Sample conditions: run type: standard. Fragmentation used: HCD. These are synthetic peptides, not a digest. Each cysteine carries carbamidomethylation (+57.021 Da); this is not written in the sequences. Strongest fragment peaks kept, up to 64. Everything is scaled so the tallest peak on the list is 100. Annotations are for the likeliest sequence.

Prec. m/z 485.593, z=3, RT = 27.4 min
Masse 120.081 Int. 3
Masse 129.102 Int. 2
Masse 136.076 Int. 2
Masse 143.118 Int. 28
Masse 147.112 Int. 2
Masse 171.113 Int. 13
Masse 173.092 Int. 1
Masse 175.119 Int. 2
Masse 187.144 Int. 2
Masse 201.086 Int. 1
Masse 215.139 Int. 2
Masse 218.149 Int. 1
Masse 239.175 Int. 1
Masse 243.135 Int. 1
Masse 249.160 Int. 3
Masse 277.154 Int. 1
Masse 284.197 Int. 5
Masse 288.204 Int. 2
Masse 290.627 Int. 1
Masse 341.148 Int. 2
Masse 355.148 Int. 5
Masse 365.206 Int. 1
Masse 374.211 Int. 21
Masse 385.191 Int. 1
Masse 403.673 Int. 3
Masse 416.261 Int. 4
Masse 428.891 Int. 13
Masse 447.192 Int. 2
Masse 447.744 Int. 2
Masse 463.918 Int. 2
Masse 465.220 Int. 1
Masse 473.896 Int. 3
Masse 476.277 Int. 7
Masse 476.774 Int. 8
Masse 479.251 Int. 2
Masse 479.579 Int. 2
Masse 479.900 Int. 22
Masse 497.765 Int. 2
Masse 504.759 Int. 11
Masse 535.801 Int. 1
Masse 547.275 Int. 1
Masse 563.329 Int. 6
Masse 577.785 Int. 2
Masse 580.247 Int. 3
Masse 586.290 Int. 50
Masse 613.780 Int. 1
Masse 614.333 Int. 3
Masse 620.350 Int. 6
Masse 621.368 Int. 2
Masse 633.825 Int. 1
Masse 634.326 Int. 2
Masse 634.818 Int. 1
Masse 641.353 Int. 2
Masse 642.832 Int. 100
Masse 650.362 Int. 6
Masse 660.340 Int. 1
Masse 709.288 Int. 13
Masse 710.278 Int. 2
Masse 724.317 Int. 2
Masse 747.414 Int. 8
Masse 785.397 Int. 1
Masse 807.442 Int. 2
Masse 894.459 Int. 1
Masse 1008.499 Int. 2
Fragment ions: 147.112 is y1 | 218.149 is y2 | 621.368 is y5 | 807.442 is y7 | 894.459 is y8 | 1008.499 is y9 | 504.759 is y9^2+ | 586.290 is y10^2+ | 642.832 is y11^2+ | 428.891 is y11^3+ | 171.113 is b2 | 284.197 is b3 | 129.102 is y1-H2O | 633.825 is y11-H2O^2+ | 634.326 is y11-NH3^2+ | 143.118 is a2 | 249.160 is int. IY-CO | 277.154 is int. IY | 120.081 is imm. F | 136.076 is imm. Y
Match: GIIYNSGEFQKAK (99%)
Elemental formula: C66H103N17O20 | Residues whose order the peaks leave open: G1-I2, G7-E8, F9-K11